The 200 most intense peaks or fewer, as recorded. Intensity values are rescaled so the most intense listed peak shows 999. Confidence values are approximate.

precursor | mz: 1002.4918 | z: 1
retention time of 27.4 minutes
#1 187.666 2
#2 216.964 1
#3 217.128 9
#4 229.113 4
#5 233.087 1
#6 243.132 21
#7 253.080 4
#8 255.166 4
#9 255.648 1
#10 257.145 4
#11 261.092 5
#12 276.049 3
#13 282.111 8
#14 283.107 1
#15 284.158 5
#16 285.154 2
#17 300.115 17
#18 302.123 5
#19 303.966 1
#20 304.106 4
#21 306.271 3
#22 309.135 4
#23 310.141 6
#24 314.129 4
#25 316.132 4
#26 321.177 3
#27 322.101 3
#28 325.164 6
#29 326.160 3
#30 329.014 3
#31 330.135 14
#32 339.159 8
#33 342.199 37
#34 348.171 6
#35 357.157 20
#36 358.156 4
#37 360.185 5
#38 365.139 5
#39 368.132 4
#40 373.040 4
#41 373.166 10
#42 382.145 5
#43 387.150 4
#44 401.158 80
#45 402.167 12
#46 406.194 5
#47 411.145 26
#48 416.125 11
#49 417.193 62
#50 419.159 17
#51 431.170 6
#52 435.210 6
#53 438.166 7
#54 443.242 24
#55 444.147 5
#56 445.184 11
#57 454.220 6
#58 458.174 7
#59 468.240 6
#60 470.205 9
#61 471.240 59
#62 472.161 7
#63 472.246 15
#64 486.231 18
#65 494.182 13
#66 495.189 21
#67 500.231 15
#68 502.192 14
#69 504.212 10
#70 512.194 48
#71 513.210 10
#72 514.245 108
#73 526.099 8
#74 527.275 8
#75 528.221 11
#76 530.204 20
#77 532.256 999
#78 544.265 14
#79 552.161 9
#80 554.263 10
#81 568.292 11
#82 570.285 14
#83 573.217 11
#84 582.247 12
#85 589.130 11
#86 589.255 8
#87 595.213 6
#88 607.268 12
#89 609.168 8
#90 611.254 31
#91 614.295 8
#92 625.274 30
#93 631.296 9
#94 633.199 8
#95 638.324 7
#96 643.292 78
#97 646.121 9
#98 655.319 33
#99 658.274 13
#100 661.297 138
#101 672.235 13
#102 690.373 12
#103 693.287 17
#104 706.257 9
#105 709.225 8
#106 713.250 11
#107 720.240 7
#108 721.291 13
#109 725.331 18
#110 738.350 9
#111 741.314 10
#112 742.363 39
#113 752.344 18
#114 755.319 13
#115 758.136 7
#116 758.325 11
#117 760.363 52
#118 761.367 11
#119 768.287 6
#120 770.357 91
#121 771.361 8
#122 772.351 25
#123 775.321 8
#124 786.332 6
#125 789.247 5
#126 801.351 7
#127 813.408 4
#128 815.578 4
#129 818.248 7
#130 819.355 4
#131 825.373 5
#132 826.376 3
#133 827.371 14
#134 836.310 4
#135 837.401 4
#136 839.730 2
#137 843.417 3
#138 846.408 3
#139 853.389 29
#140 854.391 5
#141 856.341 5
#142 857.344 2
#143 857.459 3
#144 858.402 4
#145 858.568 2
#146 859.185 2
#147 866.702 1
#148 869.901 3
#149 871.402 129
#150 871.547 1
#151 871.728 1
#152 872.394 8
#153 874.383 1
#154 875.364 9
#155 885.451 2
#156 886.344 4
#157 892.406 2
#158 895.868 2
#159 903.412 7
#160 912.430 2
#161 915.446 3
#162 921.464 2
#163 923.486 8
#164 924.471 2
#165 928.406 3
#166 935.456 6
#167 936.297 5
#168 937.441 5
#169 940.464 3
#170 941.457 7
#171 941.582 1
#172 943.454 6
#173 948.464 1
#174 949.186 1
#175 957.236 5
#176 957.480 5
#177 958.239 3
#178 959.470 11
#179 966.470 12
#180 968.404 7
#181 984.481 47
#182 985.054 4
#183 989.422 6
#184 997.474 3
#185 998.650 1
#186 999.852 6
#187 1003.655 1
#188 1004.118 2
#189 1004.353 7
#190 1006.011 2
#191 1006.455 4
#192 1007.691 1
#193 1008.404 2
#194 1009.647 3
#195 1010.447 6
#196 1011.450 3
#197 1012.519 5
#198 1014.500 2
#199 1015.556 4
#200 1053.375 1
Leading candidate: LEVEPSDTI
Probability correct: 0.99
Mods: none; Elemental formula: C43H71N9O18; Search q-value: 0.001
Fragment assignments:
- y5, 532.26
- y6, 661.30
- b8, 871.40
- y5-H2O, 514.25
- int(PSDT), 401.16
- y6-H2O, 643.29
- y4-H2O, 417.19
- b4, 471.24
- y7, 760.36
- p-H2O, 984.48
- b3, 342.20
- b6, 655.32
- b8-H2O, 853.39
- a4, 443.24
- b2, 243.13
- b7-H2O, 752.34
- int(PSD), 300.12
- b4 13C, 472.25
- int(PSDT) 13C, 402.17
- y7 13C, 761.37
- b5, 568.29
- int(PSD-H2O), 282.11
- b8 13C, 872.39
- y3, 348.17
- b8-H2O 13C, 854.39
- int(SDT), 304.11
- int(EV), 229.11
- int(EVE), 358.16
- int(EPS), 314.13

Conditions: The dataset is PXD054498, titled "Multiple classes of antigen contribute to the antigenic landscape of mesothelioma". Sample origin: Homo sapiens. The sample: material: pleural effusion cells; clinical group: epithelioid malignant pleural mesothelioma; extract: HLA class I peptides (W6/32 immunoprecipitation). No protease was added before measurement. Tandem mass spectra were obtained on Bruker Daltonics timsTOF series.